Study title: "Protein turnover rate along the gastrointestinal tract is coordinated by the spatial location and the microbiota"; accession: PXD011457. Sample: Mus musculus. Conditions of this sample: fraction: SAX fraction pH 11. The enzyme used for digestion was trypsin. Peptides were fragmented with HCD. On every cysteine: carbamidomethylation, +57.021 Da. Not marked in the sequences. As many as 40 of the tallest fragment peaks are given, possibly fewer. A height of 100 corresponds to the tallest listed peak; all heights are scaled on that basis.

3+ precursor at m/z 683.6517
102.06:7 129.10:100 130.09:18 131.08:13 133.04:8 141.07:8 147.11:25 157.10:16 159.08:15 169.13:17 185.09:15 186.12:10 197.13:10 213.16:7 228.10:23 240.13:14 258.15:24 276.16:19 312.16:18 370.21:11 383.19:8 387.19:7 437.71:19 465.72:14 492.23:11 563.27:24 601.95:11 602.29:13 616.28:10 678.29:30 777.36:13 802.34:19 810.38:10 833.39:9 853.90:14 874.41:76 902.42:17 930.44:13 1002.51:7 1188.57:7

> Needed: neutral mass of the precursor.
Subtract 1.00728 from the m/z and multiply the result by 3: 2047.933 Da.

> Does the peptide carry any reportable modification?
None.

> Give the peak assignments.
147.11 is y1, 276.16 is y2, 492.23 is y4, 563.27 is y5, 678.29 is y6, 777.36 is y7, 874.41 is y8, 437.71 is y8++, 1002.51 is y9, 1188.57 is y11, 810.38 is y15++, 853.90 is y16++, 902.42 is y17++, 601.95 is y17+++, 159.08 is b2, 129.10 is y1-H2O, 130.09 is y1-NH3, 258.15 is y2-H2O, 387.19 is y3-H2O, 141.07 is b2-H2O, 228.10 is b3-H2O, 131.08 is a2, 157.10 is int(SP-CO), 169.13 is int(PV-CO), 185.09 is int(SP), 186.12 is int(GK), 197.13 is int(PV), 312.16 is int(PVD), 370.21 is int(PSGK), 383.19 is int(PVDA), 616.28 is int(PSGKMD), 102.06 is immonium E, 602.29 is y17+++ iso1

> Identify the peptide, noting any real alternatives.
ASSPSGKMDGEKPVDASEEK - 99%